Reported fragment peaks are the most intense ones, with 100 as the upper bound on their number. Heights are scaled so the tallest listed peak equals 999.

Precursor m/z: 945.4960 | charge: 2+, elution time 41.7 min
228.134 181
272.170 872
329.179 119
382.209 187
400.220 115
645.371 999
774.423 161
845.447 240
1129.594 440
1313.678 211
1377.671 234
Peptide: VQTAITM[Oxidation]GQVAEPYIPR [0.99]
Mods: oxidation on M7 | Formula: C83H136N22O26S | Theoretical neutral mass: 1888.9717 Da | Mass error: +3.0 ppm | Matched intensity: 100% | Bonds covered: 9 of 16 | Species: Amycolatopsis mediterranei | Neutral mass: 1888.977 Da | Stretches of unproven order: V1-Q2, T6-M7, G8-V10, P13-I15, P16-R17
What each peak is:
b2: 228.13
y2: 272.17
b3: 329.18
b4-H2O: 382.21
b4: 400.22
y5: 645.37
y6: 774.42
y7: 845.45
y10: 1129.59
y12-CH4SO: 1313.68
y12: 1377.67

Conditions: Sample species: Amycolatopsis mediterranei S699. The sample: material: cells. The protease used was trypsin. Data acquired on Q Exactive.